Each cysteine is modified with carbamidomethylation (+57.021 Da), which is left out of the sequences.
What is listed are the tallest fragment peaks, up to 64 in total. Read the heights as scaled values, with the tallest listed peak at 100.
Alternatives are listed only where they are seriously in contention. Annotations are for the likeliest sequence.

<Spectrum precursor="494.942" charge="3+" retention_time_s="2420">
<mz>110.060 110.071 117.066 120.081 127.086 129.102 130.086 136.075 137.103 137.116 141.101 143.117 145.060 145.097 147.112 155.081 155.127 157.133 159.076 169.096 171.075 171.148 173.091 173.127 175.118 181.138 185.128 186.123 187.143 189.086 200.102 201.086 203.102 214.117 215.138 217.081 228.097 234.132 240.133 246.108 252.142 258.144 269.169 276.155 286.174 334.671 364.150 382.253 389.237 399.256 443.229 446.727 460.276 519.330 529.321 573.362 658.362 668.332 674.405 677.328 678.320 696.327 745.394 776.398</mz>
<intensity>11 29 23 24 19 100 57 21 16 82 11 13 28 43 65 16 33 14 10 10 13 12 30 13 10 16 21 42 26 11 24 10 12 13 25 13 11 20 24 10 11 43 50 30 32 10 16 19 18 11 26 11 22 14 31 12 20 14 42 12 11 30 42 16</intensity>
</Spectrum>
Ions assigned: y1 +K = 147.11; y2 +E = 276.16; y3 +L = 389.24; y4 +A = 460.28; y5 +L = 573.36; y6 +T = 674.41; b2 +AT = 173.09; b6 = 696.33; y1-H2O = 129.10; y1-NH3 = 130.09; y2-H2O = 258.14; b2-H2O = 155.08; b6-H2O = 678.32; b8-H2O^2 = 446.73; a2 = 145.10; a6 = 668.33; TLA internal = 286.17; ITLA internal = 399.26; imm H = 110.07
Proposed peptide: ATEKQ[+0.9840]HITLALEK (prob. 99%)
Formula: C65H111N17O22
Theoretical neutral mass: 1481.8090 Da
Source protein: MICOS complex subunit MIC60 (IMMT, Q16891)
Location: 424-436
Protein's organism: Homo sapiens

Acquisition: The sample originates from Homo sapiens. Conditions of this sample: strain: HEK293; material: NOX4 co-immunoprecipitate from cell lysate; treatment: bait: anti-NOX4 antibody; mixed: NOX4 overexpressing versus control HEK293 cells; fraction: gel slice 07. Peptides were produced with trypsin as the protease. Fragmentation method: HCD.